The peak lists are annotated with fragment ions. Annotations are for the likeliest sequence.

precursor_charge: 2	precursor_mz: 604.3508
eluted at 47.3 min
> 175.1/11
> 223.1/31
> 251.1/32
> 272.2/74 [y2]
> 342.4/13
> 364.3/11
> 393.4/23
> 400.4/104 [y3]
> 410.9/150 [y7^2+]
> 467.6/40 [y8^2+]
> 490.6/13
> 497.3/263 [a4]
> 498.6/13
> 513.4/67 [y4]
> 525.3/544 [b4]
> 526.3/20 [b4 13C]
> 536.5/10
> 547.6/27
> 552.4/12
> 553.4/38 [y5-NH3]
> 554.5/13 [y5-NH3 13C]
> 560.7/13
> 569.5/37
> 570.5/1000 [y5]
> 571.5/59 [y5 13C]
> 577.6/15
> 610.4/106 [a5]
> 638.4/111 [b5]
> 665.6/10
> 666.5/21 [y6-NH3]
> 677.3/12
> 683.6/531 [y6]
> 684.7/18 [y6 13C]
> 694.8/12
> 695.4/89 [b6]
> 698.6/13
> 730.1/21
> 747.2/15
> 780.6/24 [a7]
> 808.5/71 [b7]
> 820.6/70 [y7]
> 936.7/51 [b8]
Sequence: (-17.03)-QYLHIGLKPR (confidence 99%)
Molecular formula: C57H90N16O13
Monoisotopic mass: 1206.6873 Da
Precursor mass error: -0.2 ppm
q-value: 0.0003
Neutral mass: 1206.687 Da
Residues whose order the peaks leave open: Q1-Y2, P9-R10

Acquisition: The peptides result from digestion with trypsin. Expect fragment mass errors of up to 0.5 m/z.